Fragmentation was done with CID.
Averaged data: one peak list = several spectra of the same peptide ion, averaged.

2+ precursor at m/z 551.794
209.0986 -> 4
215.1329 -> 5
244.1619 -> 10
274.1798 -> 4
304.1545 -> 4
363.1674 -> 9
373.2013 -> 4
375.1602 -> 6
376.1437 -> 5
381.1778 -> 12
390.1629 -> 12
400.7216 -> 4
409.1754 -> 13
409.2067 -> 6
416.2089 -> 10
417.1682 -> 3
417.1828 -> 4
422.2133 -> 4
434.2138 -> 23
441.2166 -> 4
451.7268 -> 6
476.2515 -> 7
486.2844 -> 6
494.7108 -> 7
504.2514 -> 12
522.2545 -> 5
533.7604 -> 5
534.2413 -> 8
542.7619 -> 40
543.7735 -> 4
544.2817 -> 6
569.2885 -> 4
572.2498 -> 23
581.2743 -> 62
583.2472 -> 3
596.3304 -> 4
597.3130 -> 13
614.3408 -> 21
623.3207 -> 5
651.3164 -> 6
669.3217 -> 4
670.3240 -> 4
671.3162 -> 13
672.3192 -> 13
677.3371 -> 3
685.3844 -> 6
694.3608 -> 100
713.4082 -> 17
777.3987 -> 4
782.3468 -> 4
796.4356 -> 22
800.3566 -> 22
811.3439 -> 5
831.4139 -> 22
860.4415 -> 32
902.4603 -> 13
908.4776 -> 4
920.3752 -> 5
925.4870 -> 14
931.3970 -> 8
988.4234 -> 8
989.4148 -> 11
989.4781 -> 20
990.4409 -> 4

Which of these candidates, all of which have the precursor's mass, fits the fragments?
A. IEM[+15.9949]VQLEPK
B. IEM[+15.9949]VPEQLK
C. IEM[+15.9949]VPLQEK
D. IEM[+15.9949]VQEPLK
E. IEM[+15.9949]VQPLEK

(A)

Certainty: 0.99
Explained peaks:
y_2 244.1619
y_3 373.2013
y_4 486.2844
y_5 614.3408
y_6 713.4082
y_7 860.4415
y_8 989.4781
b_3 390.1629
y_5-18 596.3304
y_5-17 597.3130
y_7-64 796.4356
y_7-17^2 422.2133
y_8-64 925.4870
a_2 215.1329